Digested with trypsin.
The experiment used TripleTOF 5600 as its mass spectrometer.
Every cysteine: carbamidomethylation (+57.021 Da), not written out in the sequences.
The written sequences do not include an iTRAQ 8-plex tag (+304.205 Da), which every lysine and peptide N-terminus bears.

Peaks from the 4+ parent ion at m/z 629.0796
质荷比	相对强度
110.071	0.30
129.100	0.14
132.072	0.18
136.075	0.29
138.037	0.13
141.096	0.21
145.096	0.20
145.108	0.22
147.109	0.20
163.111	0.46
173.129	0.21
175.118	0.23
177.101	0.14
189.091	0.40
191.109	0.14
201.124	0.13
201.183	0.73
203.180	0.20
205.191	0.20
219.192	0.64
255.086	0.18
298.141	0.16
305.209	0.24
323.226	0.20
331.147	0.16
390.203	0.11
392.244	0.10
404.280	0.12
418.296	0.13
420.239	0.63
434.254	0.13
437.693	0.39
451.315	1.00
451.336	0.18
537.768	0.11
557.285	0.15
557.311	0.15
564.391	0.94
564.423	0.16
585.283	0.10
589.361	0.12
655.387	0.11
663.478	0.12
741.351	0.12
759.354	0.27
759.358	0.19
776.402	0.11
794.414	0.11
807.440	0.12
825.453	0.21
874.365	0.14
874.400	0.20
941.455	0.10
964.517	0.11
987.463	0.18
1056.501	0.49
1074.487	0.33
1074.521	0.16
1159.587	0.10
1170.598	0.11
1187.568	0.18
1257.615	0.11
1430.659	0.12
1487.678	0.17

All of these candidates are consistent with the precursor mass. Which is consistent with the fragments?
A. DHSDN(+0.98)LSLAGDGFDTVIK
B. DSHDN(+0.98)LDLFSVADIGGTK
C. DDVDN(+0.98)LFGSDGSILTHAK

A, DHSDN(+0.98)LSLAGDGFDTVIK.

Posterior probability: 99%
Ion assignments: 451.315 y1 | 564.391 y2 | 420.239 b1 | 1056.501 b7-18 | 437.693 b5^2 | 1074.487 b7 | 110.071 immonium H | 305.209 tag ion | 874.400 b5 | 759.358 b4 | 1187.568 b8 | 987.463 b6 | 1487.678 b12 | 557.285 b2 | 663.478 y3 | 741.351 b4-18 | 1430.659 b11 | 585.283 b8-18^2 | 1159.587 a8 | 392.244 a1